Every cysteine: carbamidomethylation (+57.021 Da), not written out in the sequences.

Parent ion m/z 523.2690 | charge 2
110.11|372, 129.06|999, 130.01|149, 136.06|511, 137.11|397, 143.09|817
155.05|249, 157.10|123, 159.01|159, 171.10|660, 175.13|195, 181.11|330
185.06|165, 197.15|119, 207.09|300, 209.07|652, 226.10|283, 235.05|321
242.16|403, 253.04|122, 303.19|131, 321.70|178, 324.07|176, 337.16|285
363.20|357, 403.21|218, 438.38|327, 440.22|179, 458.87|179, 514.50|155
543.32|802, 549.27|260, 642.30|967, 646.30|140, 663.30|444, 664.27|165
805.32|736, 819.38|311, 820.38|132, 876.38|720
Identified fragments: 110.11: Imm-H, 155.05: y1, 159.01: Imm-W, 209.07: b2-H2O, 226.10: y2, 363.20: y3, 458.87: y8++, 514.50: p-H2O++, 549.27: y4, 646.30: y5-NH3, 663.30: y5, 664.27: y5 isotope, 819.38: y7
Proposed sequence: EPGVNWHAK[Label:13C(6)15N(2)]
Confidence in the match: near certain, 99%
Mods: a heavy SILAC label on K9
Calculated monoisotopic mass: 1044.5232 Da
Precursor error: +0.2 ppm
Explained intensity: 26%
Bond coverage: 7 of 8
From protein: Opioid growth factor receptor (OGFR, Q9NZT2)
Order not fixed by the main ion series: G3-V4

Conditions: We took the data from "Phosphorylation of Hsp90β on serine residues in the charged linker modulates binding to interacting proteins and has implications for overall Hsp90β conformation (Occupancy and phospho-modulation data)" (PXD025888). The sample material stems from Homo sapiens. The instrument in this experiment was Orbitrap Fusion. Fragment masses are of low resolution, good to about 0.5 m/z.